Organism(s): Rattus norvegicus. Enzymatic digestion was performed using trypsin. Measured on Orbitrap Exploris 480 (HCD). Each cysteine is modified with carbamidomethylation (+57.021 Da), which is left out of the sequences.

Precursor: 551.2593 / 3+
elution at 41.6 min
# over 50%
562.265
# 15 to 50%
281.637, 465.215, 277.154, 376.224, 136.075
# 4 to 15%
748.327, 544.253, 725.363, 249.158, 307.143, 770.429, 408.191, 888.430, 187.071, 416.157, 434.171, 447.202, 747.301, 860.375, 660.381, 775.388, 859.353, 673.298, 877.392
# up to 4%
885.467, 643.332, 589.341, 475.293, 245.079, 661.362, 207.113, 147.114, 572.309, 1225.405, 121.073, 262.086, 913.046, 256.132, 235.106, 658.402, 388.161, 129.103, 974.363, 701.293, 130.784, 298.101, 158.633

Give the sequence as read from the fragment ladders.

Precursor neutral mass is 1650.756 Da (m/z 551.2593, charge state 3+).

The y ladder begins at 19.018 (water plus a proton) and is read from the C-terminus:
y1 147.114: +128.096 = K
y2 307.143: +160.029 = C(+57.02)
y3 408.191: +101.048 = T
y4 465.215: +57.024 = G
y5 562.265: +97.050 = P
y ion 748.327: +186.062 = tentatively W, or A + D, or E + G, order unknown
From the last y ion to the whole peptide (MH+): 903.44 = a stretch of undetermined residues

b series, N-terminal residue first, counted from a proton (1.007):
b2 277.154: +276.147 = tentatively L/I + Y, order unknown
b3 376.224: +99.070 = V
b4 475.293: +99.069 = V
b5 589.341: +114.048 = N
b6 660.381: +71.040 = A
b7 775.388: +115.007 = D

Across the two ladders, b 775.388 to the complement of y 748.327: 129.06 = E

Reading, N- to C-terminus: (276.147 Da)VVNADE(186.062 Da)PGTCK (unresolved stretches are given as masses).

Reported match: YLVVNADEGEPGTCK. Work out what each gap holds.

Gap 276.147 -> YL (276.147)
Gap 186.062 -> GE (186.064)
Calculated mass 1650.756 Da; observed 1650.756 Da.

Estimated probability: 99%
Annotation: y5 = 562.265, y5^2 = 281.637, y4 = 465.215, b2 = 277.154, b3 = 376.224, Y immonium = 136.075, y7 = 748.327, y5-18 = 544.253, a2 = 249.158, y2 = 307.143, y3 = 408.191, int AD = 187.071, int PGTC = 416.157, y4-18 = 447.202, b6 = 660.381, b7 = 775.388, y8-18 = 859.353, y6-18 = 673.298, b5 = 589.341, b4 = 475.293, int DE = 245.079, y1 = 147.114, b5-17 = 572.309, int TC = 262.086, int PGT = 256.132, y1-18 = 129.103